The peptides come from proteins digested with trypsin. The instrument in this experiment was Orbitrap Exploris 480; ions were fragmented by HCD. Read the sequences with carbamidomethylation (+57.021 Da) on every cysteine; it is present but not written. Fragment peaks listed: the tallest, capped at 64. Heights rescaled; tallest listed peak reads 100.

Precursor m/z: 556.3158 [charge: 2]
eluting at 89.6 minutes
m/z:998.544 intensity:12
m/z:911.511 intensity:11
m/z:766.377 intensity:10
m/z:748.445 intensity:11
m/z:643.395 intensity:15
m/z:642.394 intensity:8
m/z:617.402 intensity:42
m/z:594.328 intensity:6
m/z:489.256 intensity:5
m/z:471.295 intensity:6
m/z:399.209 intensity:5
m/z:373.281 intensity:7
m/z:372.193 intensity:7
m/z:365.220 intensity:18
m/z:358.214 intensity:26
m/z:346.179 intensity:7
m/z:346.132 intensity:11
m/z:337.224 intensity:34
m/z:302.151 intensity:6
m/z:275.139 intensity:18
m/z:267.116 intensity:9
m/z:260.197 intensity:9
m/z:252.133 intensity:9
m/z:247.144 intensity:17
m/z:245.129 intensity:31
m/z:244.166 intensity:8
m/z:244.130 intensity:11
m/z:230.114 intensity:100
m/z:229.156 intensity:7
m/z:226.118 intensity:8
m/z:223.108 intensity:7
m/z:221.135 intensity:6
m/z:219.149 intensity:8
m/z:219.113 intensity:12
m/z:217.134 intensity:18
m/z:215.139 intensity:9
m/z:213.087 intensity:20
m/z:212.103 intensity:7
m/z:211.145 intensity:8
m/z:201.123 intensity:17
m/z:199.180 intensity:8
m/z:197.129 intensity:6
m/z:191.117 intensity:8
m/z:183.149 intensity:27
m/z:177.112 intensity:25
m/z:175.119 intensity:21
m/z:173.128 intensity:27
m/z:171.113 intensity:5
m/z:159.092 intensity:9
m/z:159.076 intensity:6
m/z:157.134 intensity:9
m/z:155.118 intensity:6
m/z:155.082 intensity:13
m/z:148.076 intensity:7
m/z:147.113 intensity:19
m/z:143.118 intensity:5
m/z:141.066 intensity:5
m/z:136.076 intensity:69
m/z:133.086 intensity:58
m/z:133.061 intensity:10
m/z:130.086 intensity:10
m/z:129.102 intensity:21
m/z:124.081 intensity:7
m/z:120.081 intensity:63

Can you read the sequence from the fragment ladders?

Since the precursor at m/z 556.3158 has charge 2+, its neutral mass is 1110.617 Da.

We read the y series from the C-terminus, starting from water plus a proton (19.018):
y1 147.113: +128.095 = K
y2 260.197: +113.084 = L/I
y3 373.281: +113.084 = L/I
y5 617.402: +244.121 = a gap that may be F + P, or L/I + M (this step gives no order)
y6 748.445: +131.043 = M
y7 911.511: +163.066 = Y
y8 998.544: +87.033 = S
Difference between MH+ and the last y ion: 113.08 = L/I

These singly charged ions give only part of the sequence: LSYM(244.121 Da)LLK. Leu and Ile weigh the same, so both are written L.

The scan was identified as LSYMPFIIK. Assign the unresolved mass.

244.121 Da is PF, whose residues add up to 244.121.
Its calculated mass is 1110.615 Da, and the precursor gives 1110.617.

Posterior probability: 0.99
Assigned peaks: 136.08 is imm(Y) | 120.08 is imm(F) | 617.40 is y5 | 173.13 is a2 | 358.21 is internal-PFI | 129.10 is y1-H2O | 147.11 is y1 | 201.12 is b2 | 998.54 is y8 | 748.45 is y6 | 911.51 is y7 | 130.09 is y1-NH3 | 260.20 is y2 | 373.28 is y3 | 346.18 is b3-H2O | 471.30 is internal-PFII | 489.26 is internal-MPFI